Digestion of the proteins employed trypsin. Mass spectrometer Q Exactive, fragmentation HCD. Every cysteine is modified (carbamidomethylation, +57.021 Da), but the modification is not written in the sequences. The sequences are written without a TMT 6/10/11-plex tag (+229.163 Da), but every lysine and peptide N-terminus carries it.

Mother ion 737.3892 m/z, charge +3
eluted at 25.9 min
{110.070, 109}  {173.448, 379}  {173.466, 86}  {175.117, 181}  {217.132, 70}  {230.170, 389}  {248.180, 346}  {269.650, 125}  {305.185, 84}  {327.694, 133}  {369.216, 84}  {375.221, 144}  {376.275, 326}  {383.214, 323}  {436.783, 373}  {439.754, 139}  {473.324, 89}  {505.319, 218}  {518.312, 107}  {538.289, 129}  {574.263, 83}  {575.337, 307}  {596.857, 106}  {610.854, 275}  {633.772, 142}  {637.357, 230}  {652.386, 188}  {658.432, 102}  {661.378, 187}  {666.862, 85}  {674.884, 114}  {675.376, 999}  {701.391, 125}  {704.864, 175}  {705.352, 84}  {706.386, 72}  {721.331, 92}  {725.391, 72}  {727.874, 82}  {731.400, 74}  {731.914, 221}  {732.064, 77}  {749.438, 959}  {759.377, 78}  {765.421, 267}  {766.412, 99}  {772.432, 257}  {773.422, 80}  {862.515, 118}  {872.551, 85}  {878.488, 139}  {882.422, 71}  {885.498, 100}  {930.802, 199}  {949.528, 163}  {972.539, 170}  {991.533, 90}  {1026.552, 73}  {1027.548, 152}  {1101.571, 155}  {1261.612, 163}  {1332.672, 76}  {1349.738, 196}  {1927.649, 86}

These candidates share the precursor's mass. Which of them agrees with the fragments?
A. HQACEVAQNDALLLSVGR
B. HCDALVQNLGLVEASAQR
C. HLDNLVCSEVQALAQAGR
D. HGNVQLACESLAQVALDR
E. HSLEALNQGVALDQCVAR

HGNVQLACESLAQVALDR, candidate D.

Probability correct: 0.99
Peak annotations: 230.170: intact tag, 383.214: b5++, 765.421: b5, 772.432: y7, 637.357: b4, 175.117: y1, 972.539: y9, 1261.612: y11, 949.528: b7, 1101.571: y10, 439.754: b6++, 878.488: b6, 538.289: b3, 269.650: b3++, 701.391: y6, 110.070: immonium H, 885.498: y8, 1332.672: y12, 731.400: p-H2O+++